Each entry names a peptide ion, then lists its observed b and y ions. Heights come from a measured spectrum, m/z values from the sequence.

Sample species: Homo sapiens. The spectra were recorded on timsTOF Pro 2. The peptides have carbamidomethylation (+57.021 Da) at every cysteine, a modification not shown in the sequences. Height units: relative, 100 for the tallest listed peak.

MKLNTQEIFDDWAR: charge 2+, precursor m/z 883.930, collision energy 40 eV
373.227 100 b3
547.262 50 y4
588.317 36 b5
662.289 48 y5
716.376 48 b6
809.358 19 y6
922.442 67 y7
958.503 41 b8
1051.484 59 y8
1105.571 38 b9
1179.543 38 y9
1220.598 34 b10
1280.591 62 y10
1335.625 67 b11
1394.634 22 y11
1507.718 34 y12

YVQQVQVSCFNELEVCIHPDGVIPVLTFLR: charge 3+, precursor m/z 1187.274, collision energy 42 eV
391.198 28 b3
519.256 50 b4
618.325 100 b5
732.422 32 y13 2+
746.383 27 b6
788.964 67 y14 2+
845.452 56 b7
868.979 28 y15 2+
918.514 57 y16 2+
932.484 15 b8
1092.514 24 b9
1161.120 32 y20 2+
1234.654 17 y21 2+
1314.669 13 y22 2+
1358.185 76 y23 2+
1407.719 35 y24 2+
1471.749 44 y25 2+
1482.668 60 b12
1521.283 35 y26 2+

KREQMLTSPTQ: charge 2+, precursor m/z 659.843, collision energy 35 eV
248.124 35 y2
285.203 40 b2
345.177 100 y3
414.246 17 b3
432.209 60 y4
533.257 87 y5
542.305 70 b4
646.341 55 y6
673.345 18 b5
786.429 18 b6
887.477 18 b7
974.509 60 b8
1190.583 42 y10

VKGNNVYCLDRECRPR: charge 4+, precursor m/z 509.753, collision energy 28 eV
272.172 65 y2
294.655 37 y4 2+
437.227 100 y6 2+
513.278 9 b5
551.283 49 y8 2+
612.346 49 b6
631.298 40 y9 2+
712.830 23 y10 2+
717.346 35 y5
762.364 9 y11 2+
819.385 32 y12 2+
876.407 40 y13 2+